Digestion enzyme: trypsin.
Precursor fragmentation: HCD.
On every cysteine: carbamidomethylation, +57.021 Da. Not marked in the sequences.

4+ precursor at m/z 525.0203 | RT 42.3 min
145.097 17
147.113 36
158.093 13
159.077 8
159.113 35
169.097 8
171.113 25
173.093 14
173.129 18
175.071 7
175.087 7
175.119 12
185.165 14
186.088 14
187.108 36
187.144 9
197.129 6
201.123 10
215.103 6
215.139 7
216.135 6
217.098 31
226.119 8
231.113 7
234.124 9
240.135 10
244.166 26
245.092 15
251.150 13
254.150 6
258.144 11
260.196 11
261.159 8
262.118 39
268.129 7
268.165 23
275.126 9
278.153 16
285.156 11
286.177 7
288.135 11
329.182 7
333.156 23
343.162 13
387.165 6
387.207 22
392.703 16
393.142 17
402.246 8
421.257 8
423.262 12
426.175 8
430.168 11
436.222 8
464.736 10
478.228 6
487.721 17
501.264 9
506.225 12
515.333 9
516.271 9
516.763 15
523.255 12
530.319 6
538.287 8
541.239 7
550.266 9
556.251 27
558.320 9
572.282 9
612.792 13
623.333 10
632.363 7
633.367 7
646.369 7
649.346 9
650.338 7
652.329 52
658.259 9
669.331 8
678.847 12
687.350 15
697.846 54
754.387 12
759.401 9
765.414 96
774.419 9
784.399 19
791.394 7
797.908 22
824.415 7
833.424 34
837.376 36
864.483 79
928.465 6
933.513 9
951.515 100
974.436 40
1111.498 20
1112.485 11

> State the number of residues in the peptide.
It has 20 residues.

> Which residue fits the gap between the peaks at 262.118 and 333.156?
With a residue mass of 71.037, alanine (A) matches the gap of 71.038.

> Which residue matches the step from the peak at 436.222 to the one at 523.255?
The step is 87.033; serine (S) has residue mass 87.032 and matches it.

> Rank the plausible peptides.
* FNAVASLGLIHHGQESSAMK (99%)

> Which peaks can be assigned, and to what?
147.113 = y1, 278.153 = y2, 436.222 = y4, 523.255 = y5, 837.376 = y8, 974.436 = y9, 487.721 = y9²⁺, 1111.498 = y10, 556.251 = y10²⁺, 612.792 = y11²⁺, 669.331 = y12²⁺, 697.846 = y13²⁺, 754.387 = y14²⁺, 797.908 = y15²⁺, 833.424 = y16²⁺, 262.118 = b2, 333.156 = b3, 506.225 = y5-NH3, 824.415 = y16-H2O²⁺, 245.092 = b2-NH3, 572.282 = b6-H2O, 234.124 = a2, 240.135 = int(VAS-H2O), 258.144 = int(VAS), 285.156 = int(NAV), 329.182 = int(AVAS), 421.257 = int(GLIH)

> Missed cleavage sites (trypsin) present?
None were missed.

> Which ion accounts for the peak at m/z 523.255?
m/z 523.255: y5, the last 5 residues (SSAMK), charge 1+.

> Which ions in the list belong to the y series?
y1, y2, y4, y5, y8, y9, y10, y11, y12, y13, y14, y15 and y16.

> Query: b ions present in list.
b2 and b3.